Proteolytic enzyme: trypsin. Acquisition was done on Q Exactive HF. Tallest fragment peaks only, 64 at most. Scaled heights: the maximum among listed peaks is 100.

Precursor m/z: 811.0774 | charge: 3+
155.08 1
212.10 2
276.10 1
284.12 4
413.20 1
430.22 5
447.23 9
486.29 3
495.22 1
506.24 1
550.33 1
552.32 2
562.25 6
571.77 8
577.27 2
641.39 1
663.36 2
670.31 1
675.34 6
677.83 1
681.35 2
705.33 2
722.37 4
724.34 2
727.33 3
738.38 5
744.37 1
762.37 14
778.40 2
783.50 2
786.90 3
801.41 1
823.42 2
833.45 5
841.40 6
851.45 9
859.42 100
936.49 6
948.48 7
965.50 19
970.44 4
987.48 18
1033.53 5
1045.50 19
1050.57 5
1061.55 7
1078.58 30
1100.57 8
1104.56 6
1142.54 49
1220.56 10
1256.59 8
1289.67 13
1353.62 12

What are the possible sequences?
KYFLEGLNLPNPGEPSLDSQGR
ID confidence: 99%

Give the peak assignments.
internal-PG (155.08); internal-PN (212.10); internal-PGE (284.12); internal-PSLD (413.20); y8(2+) (430.22); y4 (447.23); internal-PNPGE (495.22); b4 (552.32); y5 (562.25); y11(2+) (571.77); b5-H2O (663.36); y6 (675.34); b5 (681.35); b6 (738.38); y7-H2O (744.37); y7 (762.37); b14-NH3(2+) (778.40); b14(2+) (786.90); b7-H2O (833.45); y8-H2O (841.40); b7 (851.45); y8 (859.42); b8-NH3 (948.48); b8 (965.50); y10 (1045.50); y20-H2O(2+) (1061.55); b9 (1078.58); y11 (1142.54); y12 (1256.59); b11 (1289.67); y13 (1353.62)

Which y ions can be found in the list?
y4, y5, y6, y7, y8, y10, y11, y12 and y13.

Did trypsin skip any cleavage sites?
The missed-cleavage count is 1, with no cut after K1.

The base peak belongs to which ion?
It is y8 at m/z 859.42: the last 8 residues (PSLDSQGR), charge 1+.